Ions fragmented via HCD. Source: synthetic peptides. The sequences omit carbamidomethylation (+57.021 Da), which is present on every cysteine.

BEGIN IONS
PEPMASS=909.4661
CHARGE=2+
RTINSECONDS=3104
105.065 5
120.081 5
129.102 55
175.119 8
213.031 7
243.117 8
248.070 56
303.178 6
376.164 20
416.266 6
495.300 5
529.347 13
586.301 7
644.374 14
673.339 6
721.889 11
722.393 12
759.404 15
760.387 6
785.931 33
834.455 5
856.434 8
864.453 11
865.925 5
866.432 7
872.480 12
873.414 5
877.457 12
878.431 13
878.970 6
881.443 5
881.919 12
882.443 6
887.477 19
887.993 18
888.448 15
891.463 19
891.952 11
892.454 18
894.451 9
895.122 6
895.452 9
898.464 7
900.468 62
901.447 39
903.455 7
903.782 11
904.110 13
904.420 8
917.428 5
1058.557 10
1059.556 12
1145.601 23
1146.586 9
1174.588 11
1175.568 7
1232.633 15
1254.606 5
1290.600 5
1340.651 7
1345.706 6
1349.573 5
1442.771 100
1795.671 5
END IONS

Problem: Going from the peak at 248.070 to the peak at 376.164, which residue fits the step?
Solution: A residue mass of 128.095, that of lysine (K), matches the observed gap of 128.094.

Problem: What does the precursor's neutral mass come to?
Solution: Computed: 1816.918 Da. Method: (m/z − 1.00728) × 2.

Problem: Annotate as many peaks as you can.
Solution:
y1+ +R	175.119
y2+ +Q	303.178
y3+ +I	416.266
y4+ +L	529.347
y5+ +D	644.374
y6+ +D	759.404
y7+ +I	872.480
y8+ +W	1058.557
y9+ +S	1145.601
y10+ +S	1232.633
y11+ +L	1345.706
y12+ +P	1442.771
y12++	721.889
y13++ +K	785.931
b2+ +SC	248.070
b3+ +K	376.164
b5+ +PL	586.301
b6+ +S	673.339
precursor-H2O++	900.468
y12++ isotope	722.393
y8+ isotope	1059.556

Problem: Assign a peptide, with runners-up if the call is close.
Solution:
#1 SCKPLSSWIDDLIQR | 0.99

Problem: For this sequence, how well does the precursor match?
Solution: With a calculated m/z of 909.4644, the error comes to +1.9 ppm.